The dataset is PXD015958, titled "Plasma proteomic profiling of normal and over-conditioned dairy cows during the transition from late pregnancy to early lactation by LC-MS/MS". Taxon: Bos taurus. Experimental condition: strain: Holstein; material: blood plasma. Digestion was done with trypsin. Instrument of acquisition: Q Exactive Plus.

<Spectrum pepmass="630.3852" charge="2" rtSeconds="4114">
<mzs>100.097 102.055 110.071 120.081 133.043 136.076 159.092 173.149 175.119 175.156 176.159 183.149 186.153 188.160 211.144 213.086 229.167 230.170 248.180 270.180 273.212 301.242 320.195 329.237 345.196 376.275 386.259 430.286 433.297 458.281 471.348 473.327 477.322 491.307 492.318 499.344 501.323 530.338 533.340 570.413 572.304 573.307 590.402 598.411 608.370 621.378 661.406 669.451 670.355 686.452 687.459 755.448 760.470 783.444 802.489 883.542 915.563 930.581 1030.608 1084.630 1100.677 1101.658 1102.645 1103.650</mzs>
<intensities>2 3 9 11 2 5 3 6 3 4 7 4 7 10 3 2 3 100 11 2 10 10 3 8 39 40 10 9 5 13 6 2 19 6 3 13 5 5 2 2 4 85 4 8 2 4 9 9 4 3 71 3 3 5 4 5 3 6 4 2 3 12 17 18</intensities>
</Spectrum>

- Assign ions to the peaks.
  376.275: y1 | 477.322: y2 | 590.402: y3 | 687.459: y4 | 802.489: y5 | 915.563: y6 | 345.196: b1 | 458.281: b2 | 573.307: b3 | 670.355: b4 | 783.444: b5 | 669.451: y4-H2O | 430.286: a2 | 755.448: a5 | 621.378: precursor-H2O^2 | 183.149: int(PL-CO) | 211.144: int(PL) | 213.086: int(DP) | 230.170: whole tag

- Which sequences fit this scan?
  [+229.1629]-DLDPLTK[+229.1629] (prob. 99%)
Probably co-isolated: [+229.1629]-VGLVAVDK[+229.1629]/2 at m/z 629.91, with 386.259: b2 | 499.344: b3 | 598.411: b4 | 661.406: y4 | 760.470: y5 | 883.542: b7 | 930.581: y7